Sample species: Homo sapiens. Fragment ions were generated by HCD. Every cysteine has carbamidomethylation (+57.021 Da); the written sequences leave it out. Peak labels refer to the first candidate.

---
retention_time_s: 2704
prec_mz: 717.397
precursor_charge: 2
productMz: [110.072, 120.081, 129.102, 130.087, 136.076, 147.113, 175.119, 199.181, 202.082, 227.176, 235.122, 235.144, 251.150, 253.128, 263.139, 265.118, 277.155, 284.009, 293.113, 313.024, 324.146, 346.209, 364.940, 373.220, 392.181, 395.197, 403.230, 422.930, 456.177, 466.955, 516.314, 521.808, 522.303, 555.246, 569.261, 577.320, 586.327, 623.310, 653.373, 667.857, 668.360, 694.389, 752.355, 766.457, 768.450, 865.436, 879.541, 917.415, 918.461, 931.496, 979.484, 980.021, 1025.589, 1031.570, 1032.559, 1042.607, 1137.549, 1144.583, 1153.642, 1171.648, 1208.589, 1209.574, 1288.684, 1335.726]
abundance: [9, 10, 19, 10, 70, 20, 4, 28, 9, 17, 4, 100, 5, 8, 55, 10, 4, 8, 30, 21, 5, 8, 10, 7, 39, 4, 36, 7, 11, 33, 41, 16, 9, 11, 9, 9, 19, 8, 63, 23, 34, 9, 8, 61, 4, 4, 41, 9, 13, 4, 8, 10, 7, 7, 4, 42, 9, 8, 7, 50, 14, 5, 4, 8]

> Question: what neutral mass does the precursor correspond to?
The m/z less the proton mass (1.00728), all multiplied by 2, is 1432.779 Da.

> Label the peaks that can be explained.
* 147.113 = y1 +K
* 346.209 = y3 +AQ
* 403.230 = y4 +G
* 516.314 = y5 +I
* 653.373 = y6 +H
* 766.457 = y7 +L
* 879.541 = y8 +L
* 1042.607 = y9 +Y
* 521.808 = y9++
* 1171.648 = y10 +E
* 586.327 = y10++
* 667.857 = y11++ +Y
* 263.139 = b2 +VY
* 392.181 = b3 +E
* 555.246 = b4 +Y
* 129.102 = y1-H2O
* 130.087 = y1-NH3
* 1153.642 = y10-H2O
* 577.320 = y10-H2O++
* 235.144 = a2
* 199.181 = internal LL-CO
* 227.176 = internal LL
* 251.150 = internal LH
* 265.118 = internal YE-CO
* 277.155 = internal YL
* 293.113 = internal YE
* 456.177 = internal YEY
* 569.261 = internal YEYL
* 110.072 = imm(H)
* 136.076 = imm(Y)
* 668.360 = y11++ isotope

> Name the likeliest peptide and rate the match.
VYEYLLHIGAQK (confidence 99%)

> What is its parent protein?
Single-stranded DNA-binding protein 4 (SSBP4, Q9BWG4), residues 25 to 36.